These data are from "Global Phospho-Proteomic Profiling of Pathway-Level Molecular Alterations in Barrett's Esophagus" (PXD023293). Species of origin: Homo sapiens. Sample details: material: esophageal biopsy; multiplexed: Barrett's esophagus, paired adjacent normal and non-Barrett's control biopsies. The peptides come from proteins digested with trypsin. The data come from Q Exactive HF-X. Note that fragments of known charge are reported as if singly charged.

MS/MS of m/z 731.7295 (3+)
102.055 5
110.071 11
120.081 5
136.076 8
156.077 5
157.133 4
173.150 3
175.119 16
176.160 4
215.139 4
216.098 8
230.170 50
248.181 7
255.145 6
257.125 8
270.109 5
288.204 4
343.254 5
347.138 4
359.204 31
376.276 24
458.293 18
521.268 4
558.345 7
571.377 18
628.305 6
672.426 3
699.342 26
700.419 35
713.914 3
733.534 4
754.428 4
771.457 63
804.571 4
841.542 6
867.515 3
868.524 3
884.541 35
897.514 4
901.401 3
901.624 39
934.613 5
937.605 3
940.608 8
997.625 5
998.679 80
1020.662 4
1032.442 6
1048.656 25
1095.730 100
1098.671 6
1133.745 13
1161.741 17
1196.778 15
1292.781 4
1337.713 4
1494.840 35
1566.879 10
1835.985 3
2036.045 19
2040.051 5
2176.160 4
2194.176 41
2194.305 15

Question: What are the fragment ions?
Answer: y1 175.119, y3 359.204, y6 628.305, y7 699.342, y9 901.401, y10 1032.442, b4 934.613, b5 1048.656, b6 1161.741, b7 1292.781, b9 1494.840, y2-NH3 255.145, y5-H2O^2+ 257.125, a5 1020.662, a6 1133.745, internal PGD 270.109, Imm-F 120.081, cleaved tag 230.170

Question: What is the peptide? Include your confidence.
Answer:
1) (+229.16)-SLK(+229.16)FNLMSDAPGDSPR [very high, 98%]

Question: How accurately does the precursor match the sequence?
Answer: Calculated m/z 731.7295 implies an error of +0.1 ppm.

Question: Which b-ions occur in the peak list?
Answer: b4, b5, b6, b7 and b9.